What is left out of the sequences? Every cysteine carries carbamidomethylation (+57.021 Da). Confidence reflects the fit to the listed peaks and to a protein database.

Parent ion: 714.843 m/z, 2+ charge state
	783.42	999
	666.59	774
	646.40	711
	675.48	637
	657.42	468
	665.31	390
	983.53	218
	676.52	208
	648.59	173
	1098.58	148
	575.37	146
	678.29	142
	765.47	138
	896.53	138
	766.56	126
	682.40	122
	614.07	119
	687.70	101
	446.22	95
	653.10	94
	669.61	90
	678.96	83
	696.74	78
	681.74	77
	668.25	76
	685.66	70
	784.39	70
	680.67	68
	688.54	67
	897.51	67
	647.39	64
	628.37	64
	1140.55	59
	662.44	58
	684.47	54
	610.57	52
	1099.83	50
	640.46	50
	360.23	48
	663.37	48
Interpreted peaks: 360.23: y3 +ANR, 575.37: y5 +NT, 646.40: y6 +A, 783.42: y7 +H, 896.53: y8 +L, 983.53: y9 +S, 1098.58: y10 +D, 614.07: y11^2 +K, 657.42: y12^2 +S, 446.22: b4, 1140.55: b11, 648.59: y12-H2O^2, 765.47: y7-H2O or b7-H2O, 647.39: y6 13C, 784.39: y7 13C, 897.51: y8 13C
Putative peptide: DSKDSLHANTANR
Estimated confidence: 99%
PTMs: none | Cleavages seen: 10 of 12 | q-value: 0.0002 | Measured neutral mass: 1427.671 Da | Order not fixed by the main ion series: N9-T10, N12-R13

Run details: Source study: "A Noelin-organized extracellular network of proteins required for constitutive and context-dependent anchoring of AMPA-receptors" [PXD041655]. Species listed for the study: Mus musculus and Rattus norvegicus. Experimental condition: method: Orbitrap Elite, nanoLC-MS/MS, CID top-10, positive; genotype: wild type; treatment: affinity purification with anti-GluA1-4 antibody mix. The enzyme used for digestion was trypsin. For these spectra the fragmentation method was CID. Fragment masses are of low resolution, good to about 0.5 m/z.